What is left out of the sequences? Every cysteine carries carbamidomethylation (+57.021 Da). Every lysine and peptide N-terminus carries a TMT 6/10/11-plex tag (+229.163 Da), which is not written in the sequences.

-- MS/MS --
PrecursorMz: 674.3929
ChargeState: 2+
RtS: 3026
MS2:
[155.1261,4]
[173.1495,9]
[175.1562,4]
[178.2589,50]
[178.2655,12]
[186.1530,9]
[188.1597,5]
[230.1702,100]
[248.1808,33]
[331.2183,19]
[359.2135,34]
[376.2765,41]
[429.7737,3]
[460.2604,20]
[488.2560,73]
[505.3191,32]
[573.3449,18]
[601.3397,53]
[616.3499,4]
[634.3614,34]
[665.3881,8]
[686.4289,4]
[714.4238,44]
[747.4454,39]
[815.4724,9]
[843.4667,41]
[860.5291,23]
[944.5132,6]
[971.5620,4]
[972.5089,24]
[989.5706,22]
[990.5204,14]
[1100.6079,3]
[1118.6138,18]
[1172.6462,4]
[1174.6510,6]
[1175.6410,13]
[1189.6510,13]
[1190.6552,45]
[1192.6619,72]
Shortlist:
#1 EEILEEK [99%]
Error: +1.0 ppm | Bonds covered: 6 of 6 | Order not shown by the fragments: none
What each peak is: cleaved tag 230.1702 | a1 331.2183 | b1 359.2135 | y1 376.2765 | a2 460.2604 | b2 488.2560 | y2 505.3191 | a3 573.3449 | b3 601.3397 | y3-H2O 616.3499 | y3 634.3614 | parent-H2O++ 665.3881 | a4 686.4289 | b4 714.4238 | y4 747.4454 | a5 815.4724 | b5 843.4667 | y5 860.5291 | a6 944.5132 | y6-H2O 971.5620 | b6 972.5089 | y6 989.5706

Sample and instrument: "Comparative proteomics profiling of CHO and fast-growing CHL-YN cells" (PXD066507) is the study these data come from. Organism of origin: Cricetulus griseus. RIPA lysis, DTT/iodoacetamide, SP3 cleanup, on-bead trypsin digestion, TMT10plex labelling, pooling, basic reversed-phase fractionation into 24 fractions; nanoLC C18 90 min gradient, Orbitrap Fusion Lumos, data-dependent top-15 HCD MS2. Recorded for this sample: tmt channels: CHO-K1-IgG cells, CHL-YN-IgG cells, lung tissue (triplicates); fraction: 23. enzyme=trypsin. Which instrument and fragmentation? Orbitrap Fusion Lumos and HCD.